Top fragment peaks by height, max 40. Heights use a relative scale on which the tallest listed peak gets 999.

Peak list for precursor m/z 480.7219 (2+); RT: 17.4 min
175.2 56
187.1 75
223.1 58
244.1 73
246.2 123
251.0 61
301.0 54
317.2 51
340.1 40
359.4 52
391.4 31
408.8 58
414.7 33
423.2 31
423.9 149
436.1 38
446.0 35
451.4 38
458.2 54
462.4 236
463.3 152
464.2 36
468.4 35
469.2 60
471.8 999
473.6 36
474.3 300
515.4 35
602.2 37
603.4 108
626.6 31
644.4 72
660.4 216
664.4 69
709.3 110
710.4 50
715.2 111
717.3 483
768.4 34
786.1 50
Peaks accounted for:
| m/z | ion |
|---|---|
| 175.2 | y1 +R |
| 246.2 | y2 +A |
| 474.3 | y4 +DL |
| 603.4 | y5 +E |
| 660.4 | y6 +G |
| 717.3 | y7 +G |
| 423.9 | y8^2 +E |
| 244.1 | b3 +GGE |
| 301.0 | b4 +G |
| 602.2 | b7 +GED |
| 715.2 | b8 +L |
| 340.1 | b5-H2O |
| 469.2 | b6-H2O |
| 768.4 | b9-H2O |
| 471.8 | precursor-H2O^2 |
Putative peptide: GGEGGEDLAR
ID confidence: secure, 99%
Molecular formula: C37H61N13O17; Calculated monoisotopic mass: 959.4308 Da; Mass error: -1.7 ppm; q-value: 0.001; Source protein: Formate--tetrahydrofolate ligase (fhs, A0A1M5PPP1); Protein's organism: Butyrivibrio fibrisolvens

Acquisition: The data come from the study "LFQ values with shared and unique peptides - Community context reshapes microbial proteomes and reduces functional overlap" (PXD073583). Sample conditions: medium: YCFA medium. Proteins were subjected to digestion with trypsin. The spectra were recorded with CID fragmentation. Fragment tolerance: 0.5 m/z.